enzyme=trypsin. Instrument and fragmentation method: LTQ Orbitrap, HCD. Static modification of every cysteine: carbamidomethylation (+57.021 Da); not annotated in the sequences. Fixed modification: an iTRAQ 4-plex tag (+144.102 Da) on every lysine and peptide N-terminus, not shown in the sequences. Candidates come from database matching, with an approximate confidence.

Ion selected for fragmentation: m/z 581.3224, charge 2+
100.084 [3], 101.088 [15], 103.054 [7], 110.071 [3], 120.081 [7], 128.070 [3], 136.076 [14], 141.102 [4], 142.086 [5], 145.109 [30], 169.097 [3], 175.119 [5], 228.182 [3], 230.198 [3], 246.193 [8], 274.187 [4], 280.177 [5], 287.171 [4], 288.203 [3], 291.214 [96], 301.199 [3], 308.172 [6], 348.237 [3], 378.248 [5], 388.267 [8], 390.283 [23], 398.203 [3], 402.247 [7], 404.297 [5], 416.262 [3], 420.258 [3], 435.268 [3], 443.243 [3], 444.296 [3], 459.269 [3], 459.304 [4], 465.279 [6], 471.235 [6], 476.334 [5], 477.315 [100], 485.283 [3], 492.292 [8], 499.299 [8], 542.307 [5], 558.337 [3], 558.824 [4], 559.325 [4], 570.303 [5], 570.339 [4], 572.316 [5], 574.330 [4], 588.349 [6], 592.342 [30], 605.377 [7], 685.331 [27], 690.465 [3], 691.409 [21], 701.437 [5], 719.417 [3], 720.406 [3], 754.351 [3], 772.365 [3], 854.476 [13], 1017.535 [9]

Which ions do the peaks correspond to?
- 291.21: y1 +K
- 390.28: y2 +V
- 477.32: y3 +S
- 592.34: y4 +D
- 691.41: y5 +V
- 854.48: y6 +Y
- 308.17: b1 +Y
- 471.24: b2 +Y
- 570.30: b3 +V
- 685.33: b4 +D
- 772.37: b5 +S
- 274.19: y1-NH3
- 459.30: y3-H2O
- 574.33: y4-H2O
- 754.35: b5-H2O
- 280.18: a1
- 443.24: a2
- 542.31: a3
- 572.32: prec-H2O^2+
- 136.08: Imm-Y
- 145.11: intact tag

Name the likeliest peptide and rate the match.
YYVDSVK, 0.99